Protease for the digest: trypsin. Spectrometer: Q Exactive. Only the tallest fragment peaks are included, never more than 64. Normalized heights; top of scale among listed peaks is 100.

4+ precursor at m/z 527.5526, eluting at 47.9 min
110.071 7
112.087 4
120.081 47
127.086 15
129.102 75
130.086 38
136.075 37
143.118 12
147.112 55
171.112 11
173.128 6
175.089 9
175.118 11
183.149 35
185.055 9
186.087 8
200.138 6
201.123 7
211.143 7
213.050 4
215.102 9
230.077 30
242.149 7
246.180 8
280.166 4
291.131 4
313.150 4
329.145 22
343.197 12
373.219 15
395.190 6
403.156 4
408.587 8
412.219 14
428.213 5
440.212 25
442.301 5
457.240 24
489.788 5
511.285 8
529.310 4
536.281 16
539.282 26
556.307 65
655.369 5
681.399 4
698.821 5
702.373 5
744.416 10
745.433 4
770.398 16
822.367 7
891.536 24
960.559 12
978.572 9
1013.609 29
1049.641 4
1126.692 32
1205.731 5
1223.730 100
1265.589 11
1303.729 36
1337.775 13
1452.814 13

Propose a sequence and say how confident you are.
KVDNVVDNPILRPSLNSVK, near certain, 99%

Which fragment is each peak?
112.09 = R-NH3 immonium, 129.10 = y1-H2O, 130.09 = y1-NH3, 147.11 = y1, 173.13 = int SL-CO, 201.12 = int SL, 211.14 = b2-NH3, 215.10 = int VD, 230.08 = int DN, 246.18 = y2, 329.15 = int VDN, 343.20 = b3, 408.59 = y11³⁺, 412.22 = int PSLN, 428.21 = int VDNV, 440.21 = b4-NH3, 457.24 = b4, 539.28 = b5-NH3, 556.31 = b5, 655.37 = b6, 744.42 = y7, 770.40 = b7, 1013.61 = y9, 1126.69 = y10, 1205.73 = y11-H2O, 1223.73 = y11, 1337.78 = y12, 1452.81 = y13

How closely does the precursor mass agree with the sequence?
Calc. m/z 527.5522, error +0.8 ppm.

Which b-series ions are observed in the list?
b3, b4, b5, b6 and b7.